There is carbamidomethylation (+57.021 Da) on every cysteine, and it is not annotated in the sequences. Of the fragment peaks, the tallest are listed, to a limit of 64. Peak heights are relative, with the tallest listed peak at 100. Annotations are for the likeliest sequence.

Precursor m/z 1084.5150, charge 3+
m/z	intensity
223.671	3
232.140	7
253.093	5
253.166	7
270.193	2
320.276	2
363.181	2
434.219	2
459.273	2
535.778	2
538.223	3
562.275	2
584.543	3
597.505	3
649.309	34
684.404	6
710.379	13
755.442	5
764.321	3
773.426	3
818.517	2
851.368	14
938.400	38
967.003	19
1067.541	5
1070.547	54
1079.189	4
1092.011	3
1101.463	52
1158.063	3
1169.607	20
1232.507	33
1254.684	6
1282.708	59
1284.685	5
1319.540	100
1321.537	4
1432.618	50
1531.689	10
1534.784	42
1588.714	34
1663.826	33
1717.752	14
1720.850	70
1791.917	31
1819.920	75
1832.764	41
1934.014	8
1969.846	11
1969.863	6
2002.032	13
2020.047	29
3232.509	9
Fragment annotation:
232.140,y2
363.181,y3
434.219,y4
562.275,y5
649.309,y6
851.368,y8
938.400,y9
1101.463,y10
1232.507,y11
1319.540,y12
1432.618,y13
1531.689,y14
1588.714,y15
1717.752,y16
1832.764,y17
1969.846,y18
270.193,b2
684.404,b6
755.442,b7
1070.547,b10
535.778,b10++
1169.607,b11
1282.708,b12
710.379,b13++
1534.784,b14
1663.826,b15
1720.850,b16
1819.920,b17
967.003,b18++
2020.047,b19
253.166,b2-NH3
2002.032,b19-H2O
1791.917,a17
253.093,internal-HD
Matches:
1) IRAETIAAEDVLHDEGVLSMYSSDSQAMGR, probability 99%
Modified residues: none | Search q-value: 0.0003 | From protein: Urease subunit alpha (ureC1, A0A060HK93) | Residues: 345-374 | Taxon: Nitrososphaera viennensis | Order not shown by the fragments: I1-R2, A3-I6, A8-D10, S23-D24, G29-R30

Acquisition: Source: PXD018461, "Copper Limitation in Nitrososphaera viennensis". The sample is from Nitrososphaera viennensis EN76. Sample details: strain: EN76; material: cells; treatment: copper limitation (TETA chelator); time: 13 days; extract: TRIzol protein extract. Protein digestion was performed with trypsin. Acquired on Q Exactive Plus. Fragments with a clear isotope pattern were recalculated as singly charged ions.